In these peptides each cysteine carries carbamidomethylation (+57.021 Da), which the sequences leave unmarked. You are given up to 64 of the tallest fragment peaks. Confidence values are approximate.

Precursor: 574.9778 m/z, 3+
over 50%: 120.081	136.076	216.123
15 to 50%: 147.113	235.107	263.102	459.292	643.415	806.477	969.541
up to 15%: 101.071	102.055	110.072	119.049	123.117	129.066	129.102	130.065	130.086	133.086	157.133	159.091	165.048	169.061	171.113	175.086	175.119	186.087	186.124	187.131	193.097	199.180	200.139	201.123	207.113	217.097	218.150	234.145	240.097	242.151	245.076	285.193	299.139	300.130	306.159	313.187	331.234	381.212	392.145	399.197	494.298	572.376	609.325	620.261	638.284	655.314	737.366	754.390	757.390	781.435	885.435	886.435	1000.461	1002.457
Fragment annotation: y1 (147.113), y2 (218.150), y3 (331.234), y5 (459.292), y6 (572.376), y7 (643.415), y8 (806.477), y9 (969.541), b2 (186.087), b3 (300.130), b4 (399.197), b6 (655.314), b7 (754.390), y1-H2O (129.102), y1-NH3 (130.086), y2-H2O (200.139), y2-NH3 (201.123), b2-NH3 (169.061), b6-NH3 (638.284), int. AIG (242.151), int. AIGA (313.187), Q immonium (101.071), Y immonium (136.076)
Best match: GQNVQQVYYAIGALAK
P(correct): 0.99
Could also be: none in contention
Formula: C78H123N21O23
Calculated mass: 1721.9101 Da
Mass error: +0.9 ppm
Intensity explained: 42%
Bonds covered: 12 of 15
Source protein: Myosin heavy chain 7 (myh7, F1QZW1)
Protein positions: 413-428
Species: Danio rerio
Residues the ladder does not order: G1-Q2, G12-A13

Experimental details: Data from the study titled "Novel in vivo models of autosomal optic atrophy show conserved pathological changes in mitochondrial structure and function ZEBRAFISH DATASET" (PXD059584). This one is from Danio rerio. Sample conditions: material: larval heads. Proteins were proteolysed with trypsin. MS/MS acquired on Q Exactive. These are deconvoluted peaks, so an ion of higher charge, the precursor included, can appear at its 1+ m/z.